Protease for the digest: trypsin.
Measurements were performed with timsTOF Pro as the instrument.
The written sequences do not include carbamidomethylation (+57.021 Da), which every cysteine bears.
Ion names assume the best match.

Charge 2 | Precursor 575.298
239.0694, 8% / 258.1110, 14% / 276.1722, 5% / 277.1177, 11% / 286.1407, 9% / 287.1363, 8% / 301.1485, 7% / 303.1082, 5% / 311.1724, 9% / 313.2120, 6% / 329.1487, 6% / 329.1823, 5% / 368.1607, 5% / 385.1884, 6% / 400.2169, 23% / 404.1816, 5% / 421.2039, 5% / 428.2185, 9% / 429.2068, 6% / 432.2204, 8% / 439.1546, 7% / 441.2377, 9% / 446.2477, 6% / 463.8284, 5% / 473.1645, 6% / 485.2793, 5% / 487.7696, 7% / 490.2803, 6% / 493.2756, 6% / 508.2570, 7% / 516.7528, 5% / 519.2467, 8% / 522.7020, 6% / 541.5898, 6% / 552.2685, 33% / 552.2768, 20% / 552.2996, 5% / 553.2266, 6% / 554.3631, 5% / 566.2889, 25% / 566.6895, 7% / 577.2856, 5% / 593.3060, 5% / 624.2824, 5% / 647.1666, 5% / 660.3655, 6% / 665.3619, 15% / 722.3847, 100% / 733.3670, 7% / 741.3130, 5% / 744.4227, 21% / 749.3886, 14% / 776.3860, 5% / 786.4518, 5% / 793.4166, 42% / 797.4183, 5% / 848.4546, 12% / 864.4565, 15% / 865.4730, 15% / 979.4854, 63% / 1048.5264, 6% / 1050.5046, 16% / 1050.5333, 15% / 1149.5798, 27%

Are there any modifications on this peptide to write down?
Negative.

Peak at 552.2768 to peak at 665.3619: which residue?
The distance between the peaks is 113.0851, which fits the residue mass of leucine or isoleucine (L/I), 113.0841.

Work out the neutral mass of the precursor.
1148.581 Da. Working: subtract the proton mass 1.00728 from the m/z, then multiply by 2.

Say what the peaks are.
722.3847: y7
979.4854: y10
793.4166: y8
566.2889: precursor-H2O^2
400.2169: a5
552.2768: y5
864.4565: y9
1050.5333: y11
665.3619: y6
258.1110: internal ADA
428.2185: b5
286.1407: b3
329.1487: internal ADAA
776.3860: y8-NH3
329.1823: internal AGLS
516.7528: y11-H2O^2
276.1722: y2-H2O

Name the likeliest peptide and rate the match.
VADAAGLSNGFK - confident, 99%

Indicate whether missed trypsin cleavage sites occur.
No site was missed.

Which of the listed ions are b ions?
b3 and b5.

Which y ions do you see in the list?
y5, y6, y7, y8, y9, y10 and y11.